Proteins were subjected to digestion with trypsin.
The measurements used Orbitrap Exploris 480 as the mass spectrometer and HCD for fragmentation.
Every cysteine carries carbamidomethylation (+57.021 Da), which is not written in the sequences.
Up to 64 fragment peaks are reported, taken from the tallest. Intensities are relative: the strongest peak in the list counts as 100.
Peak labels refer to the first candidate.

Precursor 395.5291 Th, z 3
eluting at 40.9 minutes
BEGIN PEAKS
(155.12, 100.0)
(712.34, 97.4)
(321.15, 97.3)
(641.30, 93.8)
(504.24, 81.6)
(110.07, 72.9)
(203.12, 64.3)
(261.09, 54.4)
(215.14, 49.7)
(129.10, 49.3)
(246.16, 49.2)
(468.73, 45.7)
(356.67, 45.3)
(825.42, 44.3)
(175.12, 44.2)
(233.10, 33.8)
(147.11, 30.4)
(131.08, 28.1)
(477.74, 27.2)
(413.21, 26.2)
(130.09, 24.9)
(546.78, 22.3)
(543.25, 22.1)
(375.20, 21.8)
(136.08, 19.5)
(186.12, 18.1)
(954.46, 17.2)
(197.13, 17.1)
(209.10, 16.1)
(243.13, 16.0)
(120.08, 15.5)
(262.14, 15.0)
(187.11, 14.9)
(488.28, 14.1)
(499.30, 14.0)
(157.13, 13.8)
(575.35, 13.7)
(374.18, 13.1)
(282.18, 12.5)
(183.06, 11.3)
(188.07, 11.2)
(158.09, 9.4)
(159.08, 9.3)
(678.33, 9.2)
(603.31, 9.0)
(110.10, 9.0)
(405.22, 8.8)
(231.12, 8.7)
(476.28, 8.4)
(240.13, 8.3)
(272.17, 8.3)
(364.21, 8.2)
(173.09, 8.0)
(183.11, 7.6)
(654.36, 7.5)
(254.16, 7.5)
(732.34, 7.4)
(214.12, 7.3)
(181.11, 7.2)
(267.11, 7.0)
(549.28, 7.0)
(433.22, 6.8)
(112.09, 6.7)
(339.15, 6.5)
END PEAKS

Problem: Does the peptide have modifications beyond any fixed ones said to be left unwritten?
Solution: No modifications to list.

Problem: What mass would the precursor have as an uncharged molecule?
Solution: Take the m/z, subtract 1.00728, multiply what remains by 3, and you get 1183.565 Da.

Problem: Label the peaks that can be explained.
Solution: {"immonium H": 110.07, "immonium R-NH3": 112.09, "y1-NH3+": 158.09, "y1+": 175.12, "int AH-CO": 181.11, "a2+": 203.12, "int AH": 209.10, "int EL-CO": 215.14, "b2+": 231.12, "int ME-CO": 233.10, "int EL": 243.13, "y2+": 246.16, "int ME": 261.09, "int HE": 267.11, "y5++": 321.15, "y6++": 356.67, "int MEL": 374.18, "y3+": 375.20, "y7++": 413.21, "y8-H2O++": 468.73, "y8++": 477.74, "y4+": 504.24, "y9++": 543.25, "y5+": 641.30, "y6+": 712.34, "y7+": 825.42, "y8+": 954.46}

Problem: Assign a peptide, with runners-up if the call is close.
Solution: VMELAHEEAR
Confidence: secure, 99%

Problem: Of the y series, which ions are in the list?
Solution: y1, y2, y3, y4, y5, y6, y7, y8 and y9.

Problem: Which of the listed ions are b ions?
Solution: b2.

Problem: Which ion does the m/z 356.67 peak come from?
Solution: The signal at m/z 356.67 is annotated y6++: the last 6 residues (AHEEAR), charge 2+.

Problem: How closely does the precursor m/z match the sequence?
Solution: m/z calculated: 395.5291. Resulting error: -0.1 ppm.